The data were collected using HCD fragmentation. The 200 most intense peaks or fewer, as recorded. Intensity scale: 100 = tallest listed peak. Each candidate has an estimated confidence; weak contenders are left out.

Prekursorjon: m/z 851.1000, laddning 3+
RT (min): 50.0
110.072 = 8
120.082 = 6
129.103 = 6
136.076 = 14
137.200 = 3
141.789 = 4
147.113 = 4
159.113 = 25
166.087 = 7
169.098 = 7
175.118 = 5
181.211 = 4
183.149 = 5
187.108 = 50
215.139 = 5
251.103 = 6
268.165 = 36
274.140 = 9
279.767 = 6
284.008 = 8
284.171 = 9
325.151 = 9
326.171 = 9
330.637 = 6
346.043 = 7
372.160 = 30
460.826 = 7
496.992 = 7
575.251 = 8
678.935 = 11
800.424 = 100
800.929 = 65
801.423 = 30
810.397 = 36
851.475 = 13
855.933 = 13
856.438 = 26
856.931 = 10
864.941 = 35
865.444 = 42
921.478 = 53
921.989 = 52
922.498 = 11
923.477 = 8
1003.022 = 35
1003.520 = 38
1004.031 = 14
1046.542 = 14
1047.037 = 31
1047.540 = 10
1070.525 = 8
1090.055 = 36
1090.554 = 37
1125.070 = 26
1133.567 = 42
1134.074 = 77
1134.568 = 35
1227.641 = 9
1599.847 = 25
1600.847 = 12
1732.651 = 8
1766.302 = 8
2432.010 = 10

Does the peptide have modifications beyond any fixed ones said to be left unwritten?
No reportable modification.

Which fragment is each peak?
m/z 147.113: y1 +K
m/z 284.171: y2 +H
m/z 810.397: y6
m/z 923.477: y7 +I
m/z 1599.847: y13
m/z 800.424: y13(2+)
m/z 864.941: y14(2+) +E
m/z 921.478: y15(2+) +L
m/z 1003.022: y16(2+) +Y
m/z 1046.542: y17(2+) +S
m/z 1090.055: y18(2+) +S
m/z 1133.567: y19(2+) +S
m/z 187.108: b2 +VS
m/z 1070.525: b19(2+)
m/z 129.103: y1-H2O
m/z 855.933: y14-H2O(2+)
m/z 856.438: y14-NH3(2+)
m/z 1125.070: y19-NH3(2+)
m/z 169.098: b2-H2O
m/z 268.165: b3-H2O
m/z 159.113: a2
m/z 215.139: internal LT
m/z 251.103: internal SY
m/z 274.140: internal SVS
m/z 326.171: internal PLD
m/z 110.072: Imm-H
m/z 120.082: Imm-F
m/z 136.076: Imm-Y
m/z 800.929: y13(2+)+i
m/z 801.423: y13(2+)+2i
m/z 865.444: y14(2+)+i
m/z 1003.520: y16(2+)+i
m/z 1047.037: y17(2+)+i
m/z 1047.540: y17(2+)+2i
m/z 1090.554: y18(2+)+i
m/z 1134.074: y19(2+)+i
m/z 1134.568: y19(2+)+2i
m/z 1600.847: y13+i

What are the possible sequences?
VSVSSSYLEPLDLTHIHFNQHK (probable)